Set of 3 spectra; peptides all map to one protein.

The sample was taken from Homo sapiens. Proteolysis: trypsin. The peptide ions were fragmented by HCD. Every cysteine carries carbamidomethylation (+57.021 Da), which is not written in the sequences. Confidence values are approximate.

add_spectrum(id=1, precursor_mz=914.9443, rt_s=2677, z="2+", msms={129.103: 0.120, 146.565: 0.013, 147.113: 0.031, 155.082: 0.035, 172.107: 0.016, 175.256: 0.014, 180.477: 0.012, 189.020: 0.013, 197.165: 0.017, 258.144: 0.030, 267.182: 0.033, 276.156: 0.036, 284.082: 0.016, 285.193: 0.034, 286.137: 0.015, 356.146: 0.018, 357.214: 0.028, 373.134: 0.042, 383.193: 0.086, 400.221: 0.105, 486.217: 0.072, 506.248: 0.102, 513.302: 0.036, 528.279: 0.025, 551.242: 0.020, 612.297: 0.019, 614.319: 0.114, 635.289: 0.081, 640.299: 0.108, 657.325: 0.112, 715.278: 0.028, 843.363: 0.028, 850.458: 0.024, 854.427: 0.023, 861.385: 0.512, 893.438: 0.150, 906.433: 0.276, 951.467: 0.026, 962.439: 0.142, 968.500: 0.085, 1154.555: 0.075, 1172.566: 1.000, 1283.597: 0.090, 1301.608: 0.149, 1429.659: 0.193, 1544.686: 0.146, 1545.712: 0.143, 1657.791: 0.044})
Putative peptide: [+43.0058]-KIDGAEPLTPEETEEK, probability 0.99
Assignments:
| m/z | ion |
|---|---|
| 1172.566 | y10 |
| 861.385 | y7 |
| 906.433 | precursor-NH3(2+) |
| 1429.659 | y13 |
| 1301.608 | y11 |
| 1544.686 | y14 |
| 962.439 | y8 |
| 129.103 | y1-H2O |
| 657.325 | b6 |
| 640.299 | b6-NH3 |
| 400.221 | b3 |
| 506.248 | y4 |
| 1283.597 | y11-H2O |
| 383.193 | b3-NH3 |
| 968.500 | b9 |
| 635.289 | y5 |
| 1154.555 | y10-H2O |
| 1657.791 | y15 |
| 373.134 | internal-DGAE |
| 276.156 | y2 |
| 285.193 | b2 |
| 267.182 | b2-H2O |
| 147.113 | y1 |
| 258.144 | y2-H2O |
| 843.363 | y7-H2O |
| 715.278 | internal-PEETEE |
| 951.467 | b9-NH3 |
| 528.279 | b5 |
| 356.146 | internal-PEE |
| 172.107 | b1 |

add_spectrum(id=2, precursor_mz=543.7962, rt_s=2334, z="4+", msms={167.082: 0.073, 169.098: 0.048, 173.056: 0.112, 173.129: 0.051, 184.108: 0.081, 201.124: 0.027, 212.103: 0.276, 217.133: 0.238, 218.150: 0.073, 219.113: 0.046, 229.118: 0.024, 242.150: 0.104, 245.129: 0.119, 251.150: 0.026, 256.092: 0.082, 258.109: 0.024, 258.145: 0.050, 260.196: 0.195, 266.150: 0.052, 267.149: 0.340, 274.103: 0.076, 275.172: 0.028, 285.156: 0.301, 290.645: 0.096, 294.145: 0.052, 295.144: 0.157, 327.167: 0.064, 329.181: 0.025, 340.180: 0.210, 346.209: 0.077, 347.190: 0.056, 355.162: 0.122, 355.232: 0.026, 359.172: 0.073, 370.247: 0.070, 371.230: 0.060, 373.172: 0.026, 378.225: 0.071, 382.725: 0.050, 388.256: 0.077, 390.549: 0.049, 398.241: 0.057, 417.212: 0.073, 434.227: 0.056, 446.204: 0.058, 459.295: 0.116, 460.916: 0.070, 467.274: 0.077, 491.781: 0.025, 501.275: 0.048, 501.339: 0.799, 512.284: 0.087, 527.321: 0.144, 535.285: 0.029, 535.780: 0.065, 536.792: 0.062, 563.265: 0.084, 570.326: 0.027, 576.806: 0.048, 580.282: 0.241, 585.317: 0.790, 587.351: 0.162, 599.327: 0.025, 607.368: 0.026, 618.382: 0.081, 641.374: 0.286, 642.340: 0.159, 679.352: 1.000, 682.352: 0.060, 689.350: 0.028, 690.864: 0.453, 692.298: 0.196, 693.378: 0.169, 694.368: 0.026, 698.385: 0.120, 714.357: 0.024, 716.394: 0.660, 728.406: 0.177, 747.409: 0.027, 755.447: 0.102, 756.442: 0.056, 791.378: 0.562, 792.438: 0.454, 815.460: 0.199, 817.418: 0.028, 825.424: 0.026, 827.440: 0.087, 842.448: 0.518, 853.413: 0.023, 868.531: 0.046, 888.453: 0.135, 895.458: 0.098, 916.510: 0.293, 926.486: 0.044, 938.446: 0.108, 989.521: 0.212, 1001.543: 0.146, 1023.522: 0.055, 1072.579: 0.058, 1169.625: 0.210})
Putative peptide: VPRNPDIPNPALAQREEQK, probability 0.99
Assignments:
| m/z | ion |
|---|---|
| 679.352 | b6 |
| 585.317 | y10(2+) |
| 792.438 | b7 |
| 690.864 | y12(2+) |
| 580.282 | internal-PRNPD |
| 340.180 | b6(2+) |
| 1169.625 | y10 |
| 642.340 | y11(2+) |
| 1001.543 | y8 |
| 888.453 | y7 |
| 467.274 | b4 |
| 460.916 | y12(3+) |
| 536.792 | y9(2+) |
| 682.352 | y12-NH3(2+) |
| 1072.579 | y9 |
| 258.145 | y2-NH3 |
| 390.549 | y10(3+) |
| 576.806 | y10-NH3(2+) |
| 501.275 | y8(2+) |
| 817.418 | y6 |
| 275.172 | y2 |
| 747.409 | y13(2+) |

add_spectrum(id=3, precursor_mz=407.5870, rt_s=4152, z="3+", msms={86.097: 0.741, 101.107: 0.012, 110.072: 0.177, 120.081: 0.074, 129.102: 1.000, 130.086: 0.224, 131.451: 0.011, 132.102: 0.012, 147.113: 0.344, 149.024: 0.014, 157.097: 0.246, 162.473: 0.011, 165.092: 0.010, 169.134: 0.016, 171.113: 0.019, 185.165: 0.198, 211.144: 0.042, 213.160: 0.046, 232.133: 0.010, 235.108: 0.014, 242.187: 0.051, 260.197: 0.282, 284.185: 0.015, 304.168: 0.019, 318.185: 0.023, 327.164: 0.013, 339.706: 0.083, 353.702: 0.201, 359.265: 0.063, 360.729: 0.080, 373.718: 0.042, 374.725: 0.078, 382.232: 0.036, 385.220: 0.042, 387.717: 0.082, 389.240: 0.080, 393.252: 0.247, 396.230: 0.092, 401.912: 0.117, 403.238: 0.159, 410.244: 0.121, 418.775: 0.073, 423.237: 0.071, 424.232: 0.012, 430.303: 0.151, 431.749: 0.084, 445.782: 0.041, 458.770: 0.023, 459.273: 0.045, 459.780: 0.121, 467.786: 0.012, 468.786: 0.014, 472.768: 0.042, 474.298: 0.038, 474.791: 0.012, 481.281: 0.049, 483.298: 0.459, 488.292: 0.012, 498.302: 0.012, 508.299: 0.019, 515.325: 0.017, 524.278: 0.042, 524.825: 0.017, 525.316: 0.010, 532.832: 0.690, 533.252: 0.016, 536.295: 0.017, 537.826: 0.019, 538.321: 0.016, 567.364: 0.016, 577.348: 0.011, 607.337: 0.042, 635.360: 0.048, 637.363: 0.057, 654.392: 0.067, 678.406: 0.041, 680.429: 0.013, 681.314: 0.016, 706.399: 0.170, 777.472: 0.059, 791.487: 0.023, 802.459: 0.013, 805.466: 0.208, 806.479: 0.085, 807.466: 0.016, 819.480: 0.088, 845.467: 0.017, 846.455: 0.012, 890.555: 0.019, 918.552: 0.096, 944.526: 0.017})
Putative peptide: [+43.0058]-LVERLHAVLK, probability 0.99
Assignments:
| m/z | ion |
|---|---|
| 129.102 | a1 |
| 86.097 | imm(L/I) |
| 532.832 | y9(2+) |
| 483.298 | y8(2+) |
| 147.113 | y1 |
| 260.197 | y2 |
| 157.097 | b1 |
| 130.086 | y1-NH3 |
| 185.165 | internal-VL-CO |
| 110.072 | imm(H) |
| 430.303 | y4 |
| 401.912 | precursor-NH3(3+) |
| 396.230 | b6(2+) |
| 431.749 | b7(2+) |
| 387.717 | b6-NH3(2+) |
| 418.775 | y7(2+) |
| 423.237 | b7-NH3(2+) |
| 654.392 | b5 |
| 359.265 | y3 |
| 637.363 | b5-NH3 |
| 242.187 | y2-H2O |
| 481.281 | b8(2+) |
| 213.160 | internal-VL |
| 472.768 | b8-NH3(2+) |
| 524.278 | b4-NH3 |
| 385.220 | internal-VER |
| 474.298 | y8-H2O(2+) |
| 537.826 | b9(2+) |
| 171.113 | internal-AV |
| 845.467 | b7-NH3 |
| 944.526 | b8-NH3 |
| 536.295 | internal-ERLH |
| 567.364 | y5 |
| 284.185 | y5(2+) |
| 498.302 | internal-VERL |
| 101.107 | imm(K) |
| 474.791 | y8-NH3(2+) |

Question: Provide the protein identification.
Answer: SWI/SNF-related matrix-associated actin-dependent regulator of chromatin subfamily A member 1 (SMARCA1, P28370).

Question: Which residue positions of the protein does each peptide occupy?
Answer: LVERLHAVLK (383-392), VPRNPDIPNPALAQREEQK (803-821), KIDGAEPLTPEETEEK (822-837).

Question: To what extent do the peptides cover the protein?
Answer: 45 of 1042 residues (4%).